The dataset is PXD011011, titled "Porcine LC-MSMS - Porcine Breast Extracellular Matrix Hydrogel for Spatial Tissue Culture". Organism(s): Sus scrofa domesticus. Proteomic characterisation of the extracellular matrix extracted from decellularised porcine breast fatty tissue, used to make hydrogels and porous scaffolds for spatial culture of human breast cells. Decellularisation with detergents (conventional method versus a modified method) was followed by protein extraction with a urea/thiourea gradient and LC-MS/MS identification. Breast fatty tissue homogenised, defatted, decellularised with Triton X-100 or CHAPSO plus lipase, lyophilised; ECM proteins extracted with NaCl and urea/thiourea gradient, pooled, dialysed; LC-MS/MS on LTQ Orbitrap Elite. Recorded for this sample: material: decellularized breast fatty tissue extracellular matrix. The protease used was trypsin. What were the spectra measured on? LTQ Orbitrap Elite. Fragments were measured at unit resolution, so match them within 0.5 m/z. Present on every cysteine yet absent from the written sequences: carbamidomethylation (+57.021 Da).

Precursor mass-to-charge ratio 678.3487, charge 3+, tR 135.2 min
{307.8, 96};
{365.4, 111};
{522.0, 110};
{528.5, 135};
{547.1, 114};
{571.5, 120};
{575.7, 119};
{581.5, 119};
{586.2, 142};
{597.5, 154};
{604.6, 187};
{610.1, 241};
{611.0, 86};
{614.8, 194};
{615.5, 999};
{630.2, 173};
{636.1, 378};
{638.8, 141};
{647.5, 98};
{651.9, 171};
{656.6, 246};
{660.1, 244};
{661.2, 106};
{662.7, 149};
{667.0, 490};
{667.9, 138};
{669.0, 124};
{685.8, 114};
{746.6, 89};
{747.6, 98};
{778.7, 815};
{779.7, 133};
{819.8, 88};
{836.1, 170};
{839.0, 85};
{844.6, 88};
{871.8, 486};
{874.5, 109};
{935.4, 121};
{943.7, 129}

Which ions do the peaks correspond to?
m/z 778.7: y13^2+
m/z 871.8: y15^2+
m/z 636.1: y11^2+
m/z 836.1: b14-H2O^2+
m/z 571.5: y10^2+
m/z 581.5: y15^3+
m/z 685.8: y12^2+
m/z 365.4: y6^2+
m/z 522.0: y9^2+
m/z 307.8: y5^2+
m/z 844.6: y7

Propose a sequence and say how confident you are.
  QYGEWVEVVVDDRLPTK, probability 99%